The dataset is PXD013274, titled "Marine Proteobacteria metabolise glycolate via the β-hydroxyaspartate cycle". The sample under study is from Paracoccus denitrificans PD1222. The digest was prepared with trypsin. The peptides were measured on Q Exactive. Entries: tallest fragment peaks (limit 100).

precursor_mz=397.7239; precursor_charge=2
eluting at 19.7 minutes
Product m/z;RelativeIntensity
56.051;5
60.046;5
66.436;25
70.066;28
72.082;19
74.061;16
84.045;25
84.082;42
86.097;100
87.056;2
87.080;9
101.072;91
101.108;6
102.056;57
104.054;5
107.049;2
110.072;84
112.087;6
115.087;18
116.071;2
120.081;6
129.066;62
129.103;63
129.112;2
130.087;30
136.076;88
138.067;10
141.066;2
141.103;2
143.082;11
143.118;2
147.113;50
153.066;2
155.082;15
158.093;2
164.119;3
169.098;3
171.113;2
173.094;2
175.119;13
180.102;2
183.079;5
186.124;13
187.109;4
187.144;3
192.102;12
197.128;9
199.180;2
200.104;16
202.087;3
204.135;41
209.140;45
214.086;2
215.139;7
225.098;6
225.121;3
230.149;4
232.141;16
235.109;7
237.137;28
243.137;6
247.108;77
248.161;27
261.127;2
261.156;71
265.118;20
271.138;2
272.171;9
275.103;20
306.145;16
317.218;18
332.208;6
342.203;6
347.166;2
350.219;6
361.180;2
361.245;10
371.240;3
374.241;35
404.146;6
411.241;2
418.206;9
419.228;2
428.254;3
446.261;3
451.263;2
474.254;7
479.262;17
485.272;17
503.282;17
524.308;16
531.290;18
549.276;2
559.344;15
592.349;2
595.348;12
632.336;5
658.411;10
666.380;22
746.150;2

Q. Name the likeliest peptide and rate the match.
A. {"GAAAYITK": "99%"}

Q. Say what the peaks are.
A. 86.097 immonium L/I, 101.072 a2, 136.076 immonium Y, 129.103 y1-H2O, 129.066 b2, 147.113 y1, 84.082 immonium K-NH3, 130.087 y1-NH3, 248.161 y2, 666.380 y6, 524.308 y4, 306.145 AAY internal, 74.061 immonium T, 200.104 b3, 595.348 y5, 361.245 y3, 101.108 immonium K, 230.149 y2-H2O, 271.138 b4, 419.228 AAYI internal

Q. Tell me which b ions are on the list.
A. b2, b3 and b4.